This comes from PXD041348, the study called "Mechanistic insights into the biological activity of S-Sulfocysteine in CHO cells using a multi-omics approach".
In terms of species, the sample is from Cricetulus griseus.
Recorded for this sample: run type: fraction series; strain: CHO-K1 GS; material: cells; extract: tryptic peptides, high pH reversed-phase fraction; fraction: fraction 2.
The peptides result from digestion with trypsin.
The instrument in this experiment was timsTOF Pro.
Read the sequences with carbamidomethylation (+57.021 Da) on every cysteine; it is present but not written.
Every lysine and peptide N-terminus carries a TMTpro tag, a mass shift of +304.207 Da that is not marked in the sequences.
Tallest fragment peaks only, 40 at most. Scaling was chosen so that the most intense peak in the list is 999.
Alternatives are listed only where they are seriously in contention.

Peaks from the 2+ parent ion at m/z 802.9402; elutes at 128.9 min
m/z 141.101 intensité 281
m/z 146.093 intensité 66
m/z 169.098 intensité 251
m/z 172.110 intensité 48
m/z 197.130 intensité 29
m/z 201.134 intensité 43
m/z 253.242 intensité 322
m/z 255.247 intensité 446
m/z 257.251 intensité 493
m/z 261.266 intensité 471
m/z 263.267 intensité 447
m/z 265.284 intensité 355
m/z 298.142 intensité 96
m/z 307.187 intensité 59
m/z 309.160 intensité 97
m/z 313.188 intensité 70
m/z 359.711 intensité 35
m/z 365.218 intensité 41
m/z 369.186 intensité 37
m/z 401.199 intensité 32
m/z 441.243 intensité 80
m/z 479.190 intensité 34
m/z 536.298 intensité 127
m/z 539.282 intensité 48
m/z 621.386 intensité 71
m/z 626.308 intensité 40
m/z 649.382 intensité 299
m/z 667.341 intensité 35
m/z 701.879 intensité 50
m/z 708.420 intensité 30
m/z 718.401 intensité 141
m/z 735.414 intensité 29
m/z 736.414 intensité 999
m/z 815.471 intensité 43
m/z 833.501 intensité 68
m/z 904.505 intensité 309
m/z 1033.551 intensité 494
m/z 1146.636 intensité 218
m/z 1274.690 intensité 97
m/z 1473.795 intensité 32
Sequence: SGSISPAELQQAL, probability 99%
Formula: C63[13C]7H118N16[15N]2O24
Precursor error: -5.2 ppm
Intensity explained: 45%
Bonds covered: 8 of 12
Organism: Cricetulus griseus
Peptide ends: one end was not made by the enzyme
Stretches of unproven order: S1-S3, P6-A7, Q11-A12
Peak labels:
298.14  internal PAE
313.19  y3-H2O
441.24  y4-H2O
536.30  b3
539.28  internal PAELQ
621.39  a4
649.38  b4
667.34  internal PAELQQ
708.42  a5
718.40  b5-H2O
736.41  b5
904.51  b7
1033.55  b8
1146.64  b9
1274.69  b10
1473.80  b12